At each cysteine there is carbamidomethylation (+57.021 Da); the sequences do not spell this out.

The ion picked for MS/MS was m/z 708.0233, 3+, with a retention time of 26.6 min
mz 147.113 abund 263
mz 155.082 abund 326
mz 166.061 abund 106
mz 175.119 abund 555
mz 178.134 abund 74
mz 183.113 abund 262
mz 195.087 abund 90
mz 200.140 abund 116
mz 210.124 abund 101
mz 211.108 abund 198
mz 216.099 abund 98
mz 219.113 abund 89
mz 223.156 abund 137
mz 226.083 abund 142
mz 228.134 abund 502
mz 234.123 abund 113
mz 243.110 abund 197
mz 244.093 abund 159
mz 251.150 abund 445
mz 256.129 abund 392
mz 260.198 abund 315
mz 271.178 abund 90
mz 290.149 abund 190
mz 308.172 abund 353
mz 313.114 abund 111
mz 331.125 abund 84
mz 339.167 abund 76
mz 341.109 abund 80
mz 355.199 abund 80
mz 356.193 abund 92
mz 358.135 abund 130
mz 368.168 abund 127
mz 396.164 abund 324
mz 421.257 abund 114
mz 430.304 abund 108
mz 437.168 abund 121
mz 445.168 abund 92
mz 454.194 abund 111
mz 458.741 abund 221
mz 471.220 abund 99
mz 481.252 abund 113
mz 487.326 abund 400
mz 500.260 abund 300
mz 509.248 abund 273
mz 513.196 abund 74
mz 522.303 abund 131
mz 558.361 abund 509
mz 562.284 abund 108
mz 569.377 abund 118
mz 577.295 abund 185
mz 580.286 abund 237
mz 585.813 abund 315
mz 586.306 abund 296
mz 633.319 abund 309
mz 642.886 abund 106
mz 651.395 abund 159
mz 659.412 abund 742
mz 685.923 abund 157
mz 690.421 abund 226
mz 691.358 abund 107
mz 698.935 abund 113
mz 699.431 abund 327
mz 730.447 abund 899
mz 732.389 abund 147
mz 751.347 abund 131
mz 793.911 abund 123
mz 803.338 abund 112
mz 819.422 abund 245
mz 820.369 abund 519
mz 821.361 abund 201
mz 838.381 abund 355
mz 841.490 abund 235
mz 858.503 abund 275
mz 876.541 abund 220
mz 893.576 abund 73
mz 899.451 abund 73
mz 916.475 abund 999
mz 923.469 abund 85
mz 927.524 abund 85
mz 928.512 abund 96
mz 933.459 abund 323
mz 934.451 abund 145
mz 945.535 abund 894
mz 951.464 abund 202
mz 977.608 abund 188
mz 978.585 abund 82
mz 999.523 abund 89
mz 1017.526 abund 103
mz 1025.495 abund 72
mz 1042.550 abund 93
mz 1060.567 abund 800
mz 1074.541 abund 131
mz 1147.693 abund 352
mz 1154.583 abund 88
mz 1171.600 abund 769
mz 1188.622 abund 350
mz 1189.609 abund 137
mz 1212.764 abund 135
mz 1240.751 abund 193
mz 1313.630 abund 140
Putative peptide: SNGHIANGSIPGTPSVAQESAK, 0.99
Modified residues: none
Elemental formula: C88H144N28O33
Share of listed intensity explained: 37%
Cleavages seen: 14 of 21
Measured neutral mass: 2121.048 Da
Annotation: 916.475 y9, 1171.600 y12, 820.369 b9-18, 256.129 internal PGT, 838.381 b9, 308.172 internal GHI, 396.164 b4, 933.459 b10-18, 633.319 y6, 500.260 y10-18(2+), 586.306 y12(2+), 509.248 b5, 147.113 y1, 819.422 y8, 580.286 b6, 458.741 y9(2+), 951.464 b10, 821.361 b9-17, 243.110 internal ANG, 577.295 y12-18(2+), 732.389 y7, 934.451 b10-17, 1074.541 y11, 751.347 b8, 368.168 a4, 200.140 y2-18, 481.252 a5, 562.284 y5, 1017.526 y10, 999.523 y10-18, 1154.583 y12-17, 923.469 y19-18(2+), 355.199 internal GSIP, 899.451 y9-17
Likely interfering peptide: LNQDSQATAGGILK (2+, m/z 708.38): 228.134 b2, 260.198 y2, 356.193 b3, 430.304 y4, 471.220 b4, 487.326 y5, 558.361 y6, 659.412 y7, 730.447 y8, 858.503 y9, 945.535 y10, 1060.567 y11, 1188.622 y12

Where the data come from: Proteins were digested with trypsin. The method of fragmentation was HCD.